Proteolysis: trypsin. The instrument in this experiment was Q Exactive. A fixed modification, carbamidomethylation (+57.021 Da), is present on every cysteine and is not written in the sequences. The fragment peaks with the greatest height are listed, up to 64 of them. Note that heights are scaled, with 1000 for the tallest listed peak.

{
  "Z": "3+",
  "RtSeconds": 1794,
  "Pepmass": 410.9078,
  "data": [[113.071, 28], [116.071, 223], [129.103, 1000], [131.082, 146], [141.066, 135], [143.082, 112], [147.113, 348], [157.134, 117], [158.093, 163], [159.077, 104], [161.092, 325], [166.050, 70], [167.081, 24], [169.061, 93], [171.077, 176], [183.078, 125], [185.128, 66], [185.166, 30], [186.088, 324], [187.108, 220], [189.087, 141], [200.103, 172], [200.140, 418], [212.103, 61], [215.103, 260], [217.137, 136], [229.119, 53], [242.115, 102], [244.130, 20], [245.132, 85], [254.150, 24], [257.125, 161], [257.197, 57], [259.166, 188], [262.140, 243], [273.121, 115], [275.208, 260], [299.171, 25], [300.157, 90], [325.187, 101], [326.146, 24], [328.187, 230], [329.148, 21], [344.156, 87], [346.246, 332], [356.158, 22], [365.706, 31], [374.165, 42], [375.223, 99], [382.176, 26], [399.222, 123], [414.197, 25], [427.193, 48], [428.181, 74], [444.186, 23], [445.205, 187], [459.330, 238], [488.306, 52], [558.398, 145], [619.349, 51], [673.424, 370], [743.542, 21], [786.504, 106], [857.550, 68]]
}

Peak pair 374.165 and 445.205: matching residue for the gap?
The residue matching the gap of 71.040 is alanine (A), residue mass 71.037.

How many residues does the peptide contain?
12 residues.

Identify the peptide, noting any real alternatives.
TSANAIDVIAKK, 99%

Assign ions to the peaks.
129.103 is y1-H2O; 147.113 is y1; 161.092 is a2; 171.077 is b2-H2O; 189.087 is b2; 242.115 is b3-H2O; 257.125 is int(ANA); 257.197 is y2-H2O; 273.121 is int(SAN); 275.208 is y2; 299.171 is int(NAI); 300.157 is int(AID); 328.187 is int(IDV); 344.156 is int(SANA); 346.246 is y3; 356.158 is b4-H2O; 374.165 is b4; 399.222 is int(AIDV); 414.197 is int(NAID); 427.193 is b5-H2O; 428.181 is b5-NH3; 445.205 is b5; 459.330 is y4; 558.398 is y5; 673.424 is y6; 786.504 is y7; 857.550 is y8

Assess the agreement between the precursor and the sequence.
theoretical_mz=410.9066; error=+2.9 ppm.